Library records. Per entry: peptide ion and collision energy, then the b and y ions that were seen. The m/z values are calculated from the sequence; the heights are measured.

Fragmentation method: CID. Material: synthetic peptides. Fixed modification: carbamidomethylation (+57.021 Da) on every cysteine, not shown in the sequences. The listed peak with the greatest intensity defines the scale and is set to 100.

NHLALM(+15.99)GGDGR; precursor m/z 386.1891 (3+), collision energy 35
174.09 0.3% y3^2
175.12 1.3% y1
183.10 0.4% b3^2
231.11 4.2% y5^2
232.14 3.1% y2
252.11 0.7% b2
275.16 1.7% b5^2
304.63 26.9% y6^2
347.17 4.7% y3
348.68 100.0% b6^2
361.17 7.9% y7^2
365.19 22.6% b3
377.19 47.9% b7^2
404.19 7.4% y4
405.70 3.6% b8^2
436.23 5.7% b4
453.23 2.3% y9^2
461.21 97.8% y5
463.21 11.8% b9^2
491.72 1.6% b10^2
521.76 5.7% y10^2
549.31 20.3% b5
608.25 1.9% y6
696.35 2.0% b6
753.37 0.2% b7

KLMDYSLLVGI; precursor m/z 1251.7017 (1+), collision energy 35
373.23 0.3% b3
488.25 1.8% b4
514.36 0.2% y5
601.39 0.2% y6
651.32 6.0% b5
738.35 2.4% b6
764.46 2.8% y7
851.43 11.3% b7
879.48 3.6% y8
964.52 28.1% b8
1010.52 0.2% y9
1063.59 100.0% b9
1120.61 19.5% b10
1123.61 0.2% y10

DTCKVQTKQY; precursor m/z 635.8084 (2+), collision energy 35
182.08 1.1% y1
217.08 4.3% b2
302.64 0.2% b5^2
310.14 22.7% y2
334.17 0.4% y5^2
377.11 14.2% b3
417.19 0.8% b7^2
438.23 18.0% y3
481.24 7.7% b8^2
505.21 14.7% b4
527.77 72.9% y8^2
539.28 30.2% y4
545.27 100.0% b9^2
578.29 93.9% y9^2
604.28 50.7% b5
667.34 20.4% y5
732.33 29.5% b6
766.41 28.1% y6
833.38 20.9% b7
894.50 18.9% y7
961.48 72.0% b8
1054.54 8.1% y8
1089.54 1.0% b9

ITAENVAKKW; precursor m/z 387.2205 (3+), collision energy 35
167.10 0.1% y2^2
205.10 1.5% y1
215.14 13.3% b2
231.15 0.1% y3^2
266.67 0.3% y4^2
286.18 0.1% b3
316.20 0.3% y5^2
333.19 0.6% y2
373.22 1.2% y6^2
414.23 0.3% b8^2
415.22 0.2% b4
437.74 3.8% y7^2
461.29 0.4% y3
473.26 49.6% y8^2
478.28 1.2% b9^2
523.79 100.0% y9^2
529.26 39.1% b5
532.32 1.5% y4
628.33 0.2% b6
631.39 0.3% y5
699.37 0.1% b7
745.44 0.6% y6
827.46 0.1% b8
874.48 0.1% y7
945.52 0.1% y8

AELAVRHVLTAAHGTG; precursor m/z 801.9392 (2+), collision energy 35
234.11 0.8% y3
314.17 3.2% b3
364.19 1.4% y8^2
371.17 39.5% y4
385.21 3.6% b4
442.20 13.7% y5
482.25 10.1% y10^2
484.28 6.0% b5
495.30 10.0% b9^2
513.24 17.3% y6
545.82 9.0% b10^2
560.30 8.4% y11^2
581.34 10.5% b11^2
614.29 25.6% y7
616.86 22.9% b12^2
640.38 11.7% b6
645.36 4.3% y13^2
685.39 55.1% b13^2
701.90 29.5% y14^2
713.90 54.1% b14^2
727.37 91.6% y8
764.42 100.0% b15^2
766.42 9.7% y15^2
777.44 12.4% b7
826.44 6.2% y9
876.51 26.8% b8
963.50 6.3% y10
989.59 28.7% b9
1090.64 15.7% b10
1119.60 6.7% y11
1161.67 27.3% b11
1218.67 2.1% y12
1232.71 75.3% b12
1289.71 1.2% y13
1369.77 0.9% b13
1402.79 0.4% y14
1426.79 0.2% b14

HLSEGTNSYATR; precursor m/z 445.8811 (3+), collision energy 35
174.11 0.4% y3^2
175.12 4.6% y1
234.12 0.5% b4^2
251.15 4.9% b2
255.64 9.9% y4^2
262.63 1.1% b5^2
276.17 10.5% y2
299.15 12.4% y5^2
313.15 10.1% b6^2
347.20 100.0% y3
356.17 19.3% y6^2
370.17 4.0% b7^2
406.70 2.8% y7^2
413.69 58.2% b8^2
467.22 4.1% b4
495.22 17.7% b9^2
499.73 0.6% y9^2
510.27 44.4% y4
524.25 10.3% b5
530.74 8.7% b10^2
543.25 0.7% y10^2
581.26 5.1% b11^2
597.30 20.4% y5
625.29 18.8% b6
711.34 5.8% y6
739.34 14.3% b7
812.39 0.1% y7
826.37 7.2% b8
869.41 0.1% y8
989.43 0.2% b9
1060.47 0.1% b10